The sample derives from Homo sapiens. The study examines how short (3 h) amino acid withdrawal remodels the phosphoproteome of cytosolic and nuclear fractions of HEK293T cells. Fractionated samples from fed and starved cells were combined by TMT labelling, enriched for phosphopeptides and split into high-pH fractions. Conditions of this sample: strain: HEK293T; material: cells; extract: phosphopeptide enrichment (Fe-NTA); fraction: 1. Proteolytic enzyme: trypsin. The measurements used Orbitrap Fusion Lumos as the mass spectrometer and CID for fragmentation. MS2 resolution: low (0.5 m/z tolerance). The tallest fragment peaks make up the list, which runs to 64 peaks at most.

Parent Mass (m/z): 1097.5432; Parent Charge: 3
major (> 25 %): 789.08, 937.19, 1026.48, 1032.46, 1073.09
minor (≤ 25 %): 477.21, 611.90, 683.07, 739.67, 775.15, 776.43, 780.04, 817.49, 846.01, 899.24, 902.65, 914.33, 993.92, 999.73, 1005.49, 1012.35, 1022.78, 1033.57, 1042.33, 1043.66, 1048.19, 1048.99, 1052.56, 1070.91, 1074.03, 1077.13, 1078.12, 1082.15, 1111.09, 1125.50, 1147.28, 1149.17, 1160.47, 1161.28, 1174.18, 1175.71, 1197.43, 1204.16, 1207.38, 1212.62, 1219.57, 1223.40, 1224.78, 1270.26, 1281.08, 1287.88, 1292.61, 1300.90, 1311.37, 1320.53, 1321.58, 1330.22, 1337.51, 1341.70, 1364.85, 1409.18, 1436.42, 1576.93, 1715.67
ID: [TMT6plex]-ELLVSQHTVQLVGGLS[Phospho]PLS[Phospho]S[Phospho]PSDTK[TMT6plex] - 0.90; alternatively [TMT6plex]-ELLVSQHTVQLVGGLS[Phospho]PLSS[Phospho]PS[Phospho]DTK[TMT6plex] - 0.05
Localization is not certain.
Precursor mass error: +0.7 ppm; Intensity explained: 39%; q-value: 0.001; Source protein: Apoptotic chromatin condensation inducer in the nucleus (ACIN1, Q9UKV3); Position in protein: 463-487; Species: Homo sapiens; Observed mass: 3289.608 Da
Ion assignments for the first candidate: 477.21 y2; 776.43 y5; 1223.40 y8; 1320.53 y9; 1364.85 b10; 683.07 b10 2+; 739.67 b11 2+; 1576.93 b12; 789.08 b12 2+; 817.49 b13 2+; 846.01 b14 2+; 902.65 b15 2+; 1012.35 y7-H3PO4; 1125.50 y8-H3PO4; 611.90 y9-H3PO4 2+; 1715.67 y14-H3PO4; 937.19 b16-H3PO4 2+; 1026.48 b17-NH3 2+; 1042.33 b18-H3PO4 2+; 1082.15 b18-H2O 2+; 1409.18 b24-H3PO4 2+